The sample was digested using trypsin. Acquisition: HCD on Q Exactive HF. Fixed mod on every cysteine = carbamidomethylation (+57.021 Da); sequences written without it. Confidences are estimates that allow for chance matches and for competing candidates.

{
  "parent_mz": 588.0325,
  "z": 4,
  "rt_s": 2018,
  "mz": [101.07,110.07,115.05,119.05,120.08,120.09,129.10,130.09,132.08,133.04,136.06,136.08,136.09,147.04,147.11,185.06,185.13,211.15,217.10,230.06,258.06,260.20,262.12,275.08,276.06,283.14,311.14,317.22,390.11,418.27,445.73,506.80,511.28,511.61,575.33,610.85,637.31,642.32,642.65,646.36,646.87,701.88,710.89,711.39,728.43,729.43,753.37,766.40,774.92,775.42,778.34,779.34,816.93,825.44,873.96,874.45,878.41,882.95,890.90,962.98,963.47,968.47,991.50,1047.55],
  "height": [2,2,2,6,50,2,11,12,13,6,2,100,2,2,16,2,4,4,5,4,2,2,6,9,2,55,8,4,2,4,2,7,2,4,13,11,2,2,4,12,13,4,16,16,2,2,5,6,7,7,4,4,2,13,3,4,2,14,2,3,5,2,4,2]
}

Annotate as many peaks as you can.
147.11 y1; 260.20 y2; 317.22 y3; 418.27 y4; 728.43 y8; 506.80 y11²⁺; 575.33 y12²⁺; 610.85 y13²⁺; 646.36 y14²⁺; 710.89 y15²⁺; 774.92 y16²⁺; 825.44 y17²⁺; 882.95 y18²⁺; 962.98 y19²⁺; 642.32 y19³⁺; 311.14 b2; 129.10 y1-H2O; 130.09 y1-NH3; 701.88 y15-H2O²⁺; 766.40 y16-NH3²⁺; 816.93 y17-NH3²⁺; 873.96 y18-H2O²⁺; 874.45 y18-NH3²⁺; 283.14 a2; 262.12 int(FN); 275.08 int(NC); 276.06 int(CD); 390.11 int(NCD); 101.07 imm. Q; 110.07 imm. H; 120.08 imm. F; 133.04 imm. C(cam); 136.08 imm. Y; 642.65 y19³⁺+i; 646.87 y14²⁺+i; 711.39 y15²⁺+i; 775.42 y16²⁺+i

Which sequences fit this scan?
YFNCDTQEAAHGRAPAAATGIK
How sure: almost certain

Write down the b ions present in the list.
b2.

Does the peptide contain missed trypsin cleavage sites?
Yes, 1: after R13.